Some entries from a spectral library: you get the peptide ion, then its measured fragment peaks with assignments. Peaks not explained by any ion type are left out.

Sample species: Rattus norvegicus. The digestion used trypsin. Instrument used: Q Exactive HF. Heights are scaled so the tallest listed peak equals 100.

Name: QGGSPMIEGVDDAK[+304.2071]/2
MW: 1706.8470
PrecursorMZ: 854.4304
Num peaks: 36
169.061 4 b2-NH3
186.087 5 b2
201.106 15 PM-CO internal
229.100 30 PM internal
243.109 4 b3
243.134 3 IE internal
300.155 3 IEG internal
305.214 7 cleaved tag
312.130 13 b4-H2O
313.115 11 b4-NH3
330.141 12 b4
342.185 15 PMI internal
410.167 33 b5-NH3
451.320 35 y1
471.227 12 PMIE internal
522.357 50 y2
528.249 5 PMIEG internal
540.223 5 b6-H2O
541.206 19 b6-NH3
558.233 6 b6
637.384 37 y3
653.307 4 b7-H2O
654.291 6 b7-NH3
671.318 4 b7
752.411 71 y4
851.480 21 y5
890.491 4 y6-H2O
908.500 100 y6
1019.533 26 y7-H2O
1037.544 89 y7
1053.466 3 b11-H2O
1150.628 37 y8
1168.495 5 b12-H2O
1281.669 10 y9
1360.711 4 y10-H2O
1378.721 35 y10
Match confidence: 99%